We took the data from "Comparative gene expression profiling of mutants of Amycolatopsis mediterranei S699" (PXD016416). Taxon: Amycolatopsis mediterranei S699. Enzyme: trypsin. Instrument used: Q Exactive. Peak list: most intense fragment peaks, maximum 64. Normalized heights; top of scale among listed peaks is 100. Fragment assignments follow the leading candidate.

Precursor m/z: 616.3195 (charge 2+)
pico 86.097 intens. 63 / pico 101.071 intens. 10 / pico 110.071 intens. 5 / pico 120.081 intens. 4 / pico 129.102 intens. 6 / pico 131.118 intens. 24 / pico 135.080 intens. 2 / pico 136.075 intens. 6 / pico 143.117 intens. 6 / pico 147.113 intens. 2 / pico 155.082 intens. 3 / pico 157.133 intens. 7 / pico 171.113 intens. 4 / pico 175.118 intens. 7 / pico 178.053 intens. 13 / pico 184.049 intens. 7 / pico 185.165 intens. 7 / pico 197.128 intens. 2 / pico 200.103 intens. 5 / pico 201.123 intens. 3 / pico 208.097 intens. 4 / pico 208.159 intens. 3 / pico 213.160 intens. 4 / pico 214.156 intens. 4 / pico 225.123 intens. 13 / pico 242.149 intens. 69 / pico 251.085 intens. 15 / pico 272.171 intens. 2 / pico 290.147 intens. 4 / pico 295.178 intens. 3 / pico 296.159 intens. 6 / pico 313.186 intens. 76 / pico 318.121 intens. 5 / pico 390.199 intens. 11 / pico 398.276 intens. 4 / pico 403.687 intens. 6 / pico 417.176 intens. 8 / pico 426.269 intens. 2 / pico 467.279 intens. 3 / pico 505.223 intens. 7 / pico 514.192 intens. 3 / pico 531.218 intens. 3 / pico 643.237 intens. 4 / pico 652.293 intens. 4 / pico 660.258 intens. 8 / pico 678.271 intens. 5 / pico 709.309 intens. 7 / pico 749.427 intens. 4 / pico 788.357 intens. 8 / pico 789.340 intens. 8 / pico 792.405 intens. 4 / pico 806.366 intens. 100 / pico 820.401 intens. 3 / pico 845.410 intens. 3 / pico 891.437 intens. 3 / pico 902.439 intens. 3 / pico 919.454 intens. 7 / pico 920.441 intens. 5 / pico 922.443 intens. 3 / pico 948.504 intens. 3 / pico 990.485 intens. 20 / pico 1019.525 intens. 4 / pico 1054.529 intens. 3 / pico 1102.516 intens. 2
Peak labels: 147.113 is y1, 390.199 is y3, 505.223 is y4, 652.293 is y5, 709.309 is y6, 806.366 is y7, 403.687 is y7++, 919.454 is y8, 990.485 is y9, 242.149 is b2, 313.186 is b3, 426.269 is b4, 129.102 is y1-H2O, 788.357 is y7-H2O, 789.340 is y7-NH3, 225.123 is b2-NH3, 295.178 is b3-H2O, 296.159 is b3-NH3, 214.156 is a2, 398.276 is a4, 155.082 is int(PG), 200.103 is int(QA), 417.176 is int(PGFD), 531.218 is int(PGFDN), 660.258 is int(PGFDNE), 86.097 is imm(L/I), 101.071 is imm(Q), 120.081 is imm(F)
Peptide candidates: {"LQALPGFDNEK": "99%"}
PTMs: none
Monoisotopic mass: 1230.6245 Da
Precursor mass error: -0.0 ppm
Bond coverage: 8 of 10
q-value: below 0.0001
Source protein: Uncharacterized protein (RAM_39685, A0A9R0UCU5)
Location: 82-92